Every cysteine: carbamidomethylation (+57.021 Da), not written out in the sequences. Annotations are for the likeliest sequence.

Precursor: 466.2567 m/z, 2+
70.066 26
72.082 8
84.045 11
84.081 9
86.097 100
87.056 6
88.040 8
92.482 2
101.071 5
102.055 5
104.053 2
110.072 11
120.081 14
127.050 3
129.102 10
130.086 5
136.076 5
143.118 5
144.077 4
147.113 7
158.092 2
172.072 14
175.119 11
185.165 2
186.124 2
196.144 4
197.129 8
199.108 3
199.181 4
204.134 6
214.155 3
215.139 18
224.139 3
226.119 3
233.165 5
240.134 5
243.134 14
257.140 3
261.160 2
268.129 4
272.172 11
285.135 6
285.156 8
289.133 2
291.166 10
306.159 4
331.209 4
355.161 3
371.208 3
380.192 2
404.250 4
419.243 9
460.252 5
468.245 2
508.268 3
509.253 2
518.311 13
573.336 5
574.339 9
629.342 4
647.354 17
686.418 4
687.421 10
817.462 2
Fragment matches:
175.119  y1 +R
306.159  y2 +M
419.243  y3 +L
518.311  y4 +V
647.354  y5 +E
817.462  y7 +GL
172.072  b2 +NG
285.156  b3 +L
158.092  y1-NH3
289.133  y2-NH3
629.342  y5-H2O
268.129  b3-NH3
87.056  a1
144.077  a2
215.139  int(LE-CO)
243.134  int(LE)
72.082  V immonium
84.045  E-H2O immonium
86.097  L/I immonium
102.055  E immonium
104.053  M immonium
Matches:
#1 NGLEVLMR (prob. 0.99)
Precursor mass error: +3.4 ppm
Cleavages seen: 7 of 7
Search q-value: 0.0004
From protein: Mitochondrial 2-oxoglutarate/malate carrier protein (slc25a11, A0A8P4K7E1)
Taxon: Dicentrarchus labrax
Observed mass: 930.499 Da
Residues the ladder does not order: none

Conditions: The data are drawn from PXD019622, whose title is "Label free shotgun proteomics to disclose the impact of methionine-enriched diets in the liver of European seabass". The biological material was derived from Dicentrarchus labrax. Experimental condition: material: liver; time: 85 days of feeding. The sample was digested using trypsin. MS used: Q Exactive.